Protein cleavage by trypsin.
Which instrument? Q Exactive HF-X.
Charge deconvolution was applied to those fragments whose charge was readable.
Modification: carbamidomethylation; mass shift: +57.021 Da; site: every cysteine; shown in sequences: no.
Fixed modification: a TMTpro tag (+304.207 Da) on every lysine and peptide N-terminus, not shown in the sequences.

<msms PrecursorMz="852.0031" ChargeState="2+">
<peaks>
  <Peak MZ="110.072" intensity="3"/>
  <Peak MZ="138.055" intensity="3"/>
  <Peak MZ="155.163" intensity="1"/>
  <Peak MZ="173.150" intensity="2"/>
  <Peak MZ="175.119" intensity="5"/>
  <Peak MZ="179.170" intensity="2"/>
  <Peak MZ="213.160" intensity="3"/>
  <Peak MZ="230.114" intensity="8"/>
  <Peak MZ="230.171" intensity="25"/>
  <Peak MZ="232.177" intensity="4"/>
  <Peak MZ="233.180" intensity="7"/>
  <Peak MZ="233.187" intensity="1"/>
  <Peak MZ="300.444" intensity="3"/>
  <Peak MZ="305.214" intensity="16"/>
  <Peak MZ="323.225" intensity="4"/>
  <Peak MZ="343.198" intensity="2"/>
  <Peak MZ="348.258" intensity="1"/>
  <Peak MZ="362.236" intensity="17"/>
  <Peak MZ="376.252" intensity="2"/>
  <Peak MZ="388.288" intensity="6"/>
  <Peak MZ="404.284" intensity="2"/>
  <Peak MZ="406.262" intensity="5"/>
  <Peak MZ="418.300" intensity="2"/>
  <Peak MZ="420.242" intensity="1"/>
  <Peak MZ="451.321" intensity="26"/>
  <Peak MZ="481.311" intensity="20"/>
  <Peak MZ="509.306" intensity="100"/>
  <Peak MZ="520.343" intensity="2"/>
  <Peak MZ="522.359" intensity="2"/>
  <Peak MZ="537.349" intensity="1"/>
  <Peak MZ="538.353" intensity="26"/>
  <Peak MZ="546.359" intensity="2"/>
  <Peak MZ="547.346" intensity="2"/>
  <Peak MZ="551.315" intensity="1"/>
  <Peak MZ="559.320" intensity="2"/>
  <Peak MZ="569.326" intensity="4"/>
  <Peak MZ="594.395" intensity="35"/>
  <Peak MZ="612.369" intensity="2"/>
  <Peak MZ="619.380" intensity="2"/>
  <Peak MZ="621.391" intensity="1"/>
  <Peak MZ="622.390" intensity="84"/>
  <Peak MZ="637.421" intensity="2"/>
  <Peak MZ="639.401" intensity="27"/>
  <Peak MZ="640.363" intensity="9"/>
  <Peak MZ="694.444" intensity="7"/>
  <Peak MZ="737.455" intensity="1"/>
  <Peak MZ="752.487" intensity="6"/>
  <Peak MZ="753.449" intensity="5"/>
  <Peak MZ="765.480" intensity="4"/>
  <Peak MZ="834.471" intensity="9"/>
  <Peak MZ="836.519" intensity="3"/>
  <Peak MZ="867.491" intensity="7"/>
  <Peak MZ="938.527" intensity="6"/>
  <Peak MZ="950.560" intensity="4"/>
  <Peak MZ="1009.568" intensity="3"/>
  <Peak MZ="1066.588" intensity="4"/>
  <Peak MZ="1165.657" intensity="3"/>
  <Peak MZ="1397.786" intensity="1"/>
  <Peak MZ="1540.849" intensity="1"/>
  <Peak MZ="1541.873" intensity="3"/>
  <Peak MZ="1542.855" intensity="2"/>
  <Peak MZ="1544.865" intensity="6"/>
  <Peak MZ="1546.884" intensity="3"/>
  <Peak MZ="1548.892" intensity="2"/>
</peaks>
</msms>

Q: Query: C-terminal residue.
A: Lysine (K).

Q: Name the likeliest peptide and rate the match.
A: TYALNAAGVSK
Confidence in the match: 99%

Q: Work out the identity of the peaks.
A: 538.353 y2, 451.321 y1, 305.214 intact tag, 640.363 b3, 694.444 y4, 867.491 b5, 938.527 b6, 406.262 b1, 753.449 b4, 765.480 y5, 569.326 b2, 1066.588 b8, 950.560 y7, 836.519 y6, 1165.657 b9, 1009.568 b7, 637.421 y3, 520.343 y2-H2O, 612.369 a3, 551.315 b2-H2O

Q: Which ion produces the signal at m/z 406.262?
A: The signal at m/z 406.262 is annotated b1: the first residue (T), charge 1+.